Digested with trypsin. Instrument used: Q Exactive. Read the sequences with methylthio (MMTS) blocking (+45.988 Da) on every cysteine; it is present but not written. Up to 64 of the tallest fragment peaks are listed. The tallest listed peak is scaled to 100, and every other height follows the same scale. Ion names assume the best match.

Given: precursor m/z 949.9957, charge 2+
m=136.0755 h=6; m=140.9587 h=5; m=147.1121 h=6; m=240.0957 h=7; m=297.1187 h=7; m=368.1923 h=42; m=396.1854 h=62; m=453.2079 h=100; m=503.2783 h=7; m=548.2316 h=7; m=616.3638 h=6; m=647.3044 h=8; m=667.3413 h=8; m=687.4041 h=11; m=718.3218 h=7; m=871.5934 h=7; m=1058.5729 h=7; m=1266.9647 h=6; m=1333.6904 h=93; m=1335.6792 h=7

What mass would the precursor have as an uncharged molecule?
Using (m/z − 1.00728) × 2, the mass is 1897.977 Da.

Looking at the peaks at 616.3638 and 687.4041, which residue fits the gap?
The peaks are 71.0403 apart, matching alanine (A) with residue mass 71.0371.

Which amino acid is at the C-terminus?
K, lysine.

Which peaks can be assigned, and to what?
y1+ +K 147.1121; y4+ +EQV 503.2783; y5+ +I 616.3638; y6+ +A 687.4041; y12+ 1333.6904; y12++ 667.3413; b2+ +(pyro)-QQ 240.0957; b3+ +G 297.1187; b4+ +V 396.1854; b5+ +G 453.2079; a4+ 368.1923; int. PTDAY 548.2316; int. PTDAYV 647.3044; Imm-Y 136.0755

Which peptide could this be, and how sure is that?
(pyro)-QQGVGLPTDAYVAIEQVK
Posterior probability: 0.99

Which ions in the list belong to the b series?
b2, b3, b4 and b5.

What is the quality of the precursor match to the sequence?
Expected m/z 949.9965; deviation -0.9 ppm.